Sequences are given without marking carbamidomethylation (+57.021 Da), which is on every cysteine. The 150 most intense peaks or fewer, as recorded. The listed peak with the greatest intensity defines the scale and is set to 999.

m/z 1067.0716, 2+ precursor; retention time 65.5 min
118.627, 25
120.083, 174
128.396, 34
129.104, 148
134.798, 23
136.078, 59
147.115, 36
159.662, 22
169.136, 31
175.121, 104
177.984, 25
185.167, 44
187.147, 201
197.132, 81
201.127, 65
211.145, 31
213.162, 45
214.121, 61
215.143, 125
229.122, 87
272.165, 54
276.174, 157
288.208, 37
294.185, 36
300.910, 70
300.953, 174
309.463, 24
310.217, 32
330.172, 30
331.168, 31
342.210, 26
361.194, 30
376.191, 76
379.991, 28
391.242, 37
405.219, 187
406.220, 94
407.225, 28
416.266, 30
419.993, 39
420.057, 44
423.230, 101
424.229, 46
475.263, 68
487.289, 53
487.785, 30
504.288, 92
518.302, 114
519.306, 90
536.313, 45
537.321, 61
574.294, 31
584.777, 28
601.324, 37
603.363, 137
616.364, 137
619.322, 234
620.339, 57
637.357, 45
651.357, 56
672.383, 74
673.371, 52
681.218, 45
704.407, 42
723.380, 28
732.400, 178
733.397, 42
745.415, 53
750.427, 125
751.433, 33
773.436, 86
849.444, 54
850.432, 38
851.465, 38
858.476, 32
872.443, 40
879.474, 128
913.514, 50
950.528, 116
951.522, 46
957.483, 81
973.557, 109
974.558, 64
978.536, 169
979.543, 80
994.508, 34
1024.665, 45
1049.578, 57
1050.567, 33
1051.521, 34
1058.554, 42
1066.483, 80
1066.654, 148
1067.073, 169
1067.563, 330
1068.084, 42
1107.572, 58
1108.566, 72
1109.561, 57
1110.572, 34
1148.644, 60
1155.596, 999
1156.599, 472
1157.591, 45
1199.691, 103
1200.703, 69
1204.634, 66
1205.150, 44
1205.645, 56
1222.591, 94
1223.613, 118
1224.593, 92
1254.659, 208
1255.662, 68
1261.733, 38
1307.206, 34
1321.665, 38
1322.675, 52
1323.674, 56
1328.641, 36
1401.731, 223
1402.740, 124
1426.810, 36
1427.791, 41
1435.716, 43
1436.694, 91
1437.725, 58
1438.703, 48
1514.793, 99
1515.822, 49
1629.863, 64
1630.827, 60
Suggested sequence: DIFKDIFVPTPEDWAALR
Estimated confidence: very strong
PTMs: none
Formula: C101H149N23O28
Precursor mass error: +16.1 ppm
Stretches of unproven order: D1-I2, D5-I6, P9-T10, E12-D13, W14-A16
Matched peaks: immonium F 120.08 | y1 175.12 | a2 201.13 | b2 229.12 | y2 288.21 | b3 376.19 | int. DIFV 475.26 | b4 504.29 | y5 616.36 | y11-NH3++ 619.32 | b11++ 637.36 | a6 704.41 | b6 732.40 | b6 iso1 733.40 | b7 879.47 | y8 957.48 | b8 978.54 | b8 iso1 979.54 | precursor-NH3++ 1058.55 | precursor++ 1067.07 | y10 1155.60 | y10 iso1 1156.60 | y11 1254.66 | y11 iso1 1255.66 | y12 1401.73 | y12 iso1 1402.74 | y14 1629.86

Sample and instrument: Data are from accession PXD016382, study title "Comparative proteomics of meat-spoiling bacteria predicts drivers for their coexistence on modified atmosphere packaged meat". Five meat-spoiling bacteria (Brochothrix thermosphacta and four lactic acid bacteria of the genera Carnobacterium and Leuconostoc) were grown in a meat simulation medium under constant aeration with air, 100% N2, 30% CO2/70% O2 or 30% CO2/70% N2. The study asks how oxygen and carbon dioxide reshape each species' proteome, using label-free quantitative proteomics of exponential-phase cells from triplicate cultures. Recorded for this sample: material: bacterial cells; medium: meat simulation medium; time: exponential growth phase. Protein digestion was performed with trypsin. How were the spectra acquired? On Q Exactive HF-X, using HCD.